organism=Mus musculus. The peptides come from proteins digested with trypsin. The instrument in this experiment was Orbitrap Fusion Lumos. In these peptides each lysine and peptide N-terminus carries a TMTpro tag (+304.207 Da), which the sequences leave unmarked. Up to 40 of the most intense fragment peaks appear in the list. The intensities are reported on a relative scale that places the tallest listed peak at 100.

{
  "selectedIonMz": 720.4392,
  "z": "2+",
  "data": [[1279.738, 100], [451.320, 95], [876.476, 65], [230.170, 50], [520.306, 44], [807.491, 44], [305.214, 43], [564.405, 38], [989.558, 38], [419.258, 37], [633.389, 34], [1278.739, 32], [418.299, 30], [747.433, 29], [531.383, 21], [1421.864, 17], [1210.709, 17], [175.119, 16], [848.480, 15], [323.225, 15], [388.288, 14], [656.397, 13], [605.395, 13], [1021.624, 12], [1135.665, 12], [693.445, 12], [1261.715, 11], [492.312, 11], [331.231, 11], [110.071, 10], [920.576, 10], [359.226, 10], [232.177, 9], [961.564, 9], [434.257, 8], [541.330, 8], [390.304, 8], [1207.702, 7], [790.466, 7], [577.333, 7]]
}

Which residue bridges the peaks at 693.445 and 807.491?
The match is asparagine (N): gap 114.046, residue mass 114.043.

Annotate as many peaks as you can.
451.32 y1
876.48 b5
520.31 b2
807.49 y4
305.21 intact tag
564.41 y2
989.56 b6
419.26 b1
633.39 b3
747.43 b4
848.48 a5
605.40 a3
1021.62 y6
693.45 y3
492.31 a2
920.58 y5
961.56 a6
790.47 y4-NH3

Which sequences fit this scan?
NTINEIK
Match probability: 99%
Lower-ranked matches: n/a

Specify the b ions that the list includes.
b1, b2, b3, b4, b5 and b6.